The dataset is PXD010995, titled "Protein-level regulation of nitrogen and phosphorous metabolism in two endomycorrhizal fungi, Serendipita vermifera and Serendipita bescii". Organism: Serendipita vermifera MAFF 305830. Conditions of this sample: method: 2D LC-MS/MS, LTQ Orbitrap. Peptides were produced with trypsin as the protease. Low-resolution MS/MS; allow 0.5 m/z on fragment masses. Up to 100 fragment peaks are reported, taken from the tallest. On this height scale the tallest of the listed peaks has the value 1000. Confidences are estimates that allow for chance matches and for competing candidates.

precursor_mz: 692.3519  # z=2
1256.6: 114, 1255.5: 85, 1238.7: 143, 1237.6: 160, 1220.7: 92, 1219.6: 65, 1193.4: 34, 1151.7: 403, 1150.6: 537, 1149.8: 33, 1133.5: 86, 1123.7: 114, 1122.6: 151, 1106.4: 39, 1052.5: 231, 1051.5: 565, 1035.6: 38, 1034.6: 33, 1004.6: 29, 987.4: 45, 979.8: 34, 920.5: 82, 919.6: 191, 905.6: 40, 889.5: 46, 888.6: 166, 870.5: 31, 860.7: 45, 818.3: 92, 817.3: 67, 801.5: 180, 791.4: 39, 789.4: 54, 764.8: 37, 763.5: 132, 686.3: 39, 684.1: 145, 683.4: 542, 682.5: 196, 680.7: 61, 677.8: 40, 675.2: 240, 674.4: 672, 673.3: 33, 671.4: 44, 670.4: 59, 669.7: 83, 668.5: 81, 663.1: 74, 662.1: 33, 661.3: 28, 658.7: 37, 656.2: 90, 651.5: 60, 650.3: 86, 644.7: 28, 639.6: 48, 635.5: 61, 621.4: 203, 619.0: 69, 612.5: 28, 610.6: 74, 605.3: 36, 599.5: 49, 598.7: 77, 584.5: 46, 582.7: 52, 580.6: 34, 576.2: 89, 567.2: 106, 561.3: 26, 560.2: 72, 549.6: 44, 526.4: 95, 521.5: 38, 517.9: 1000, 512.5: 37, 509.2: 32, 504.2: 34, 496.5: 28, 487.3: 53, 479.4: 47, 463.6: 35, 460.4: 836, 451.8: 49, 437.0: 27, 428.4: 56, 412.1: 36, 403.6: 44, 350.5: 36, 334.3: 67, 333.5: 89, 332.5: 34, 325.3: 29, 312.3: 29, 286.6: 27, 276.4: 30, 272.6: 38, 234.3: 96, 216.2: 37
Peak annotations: 517.9 (y9²⁺), 460.4 (y8²⁺), 1051.5 (b9), 683.4 (precursor-H2O²⁺), 1150.6 (b10), 1151.7 (b10 13C), 1052.5 (b9 13C), 621.4 (b5), 919.6 (y8), 888.6 (b8), 1237.6 (b11), 1122.6 (a10), 1238.7 (b11 13C), 763.5 (y7), 567.2 (y5), 234.3 (y2), 526.4 (b9²⁺), 1220.7 (b11-NH3), 333.5 (y3), 1133.5 (b10-NH3), 920.5 (y8 13C), 817.3 (b7), 889.5 (b8 13C), 216.2 (y2-H2O), 1149.8 (y10), 870.5 (b8-H2O), 496.5 (y4)
Best match: FSDDRPVAYVSK (99%)
Calculated mass: 1382.6830 Da
Error: +4.5 ppm
Intensity explained: 56%
Bond coverage: 9 of 11
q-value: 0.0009
Precursor neutral mass: 1382.689 Da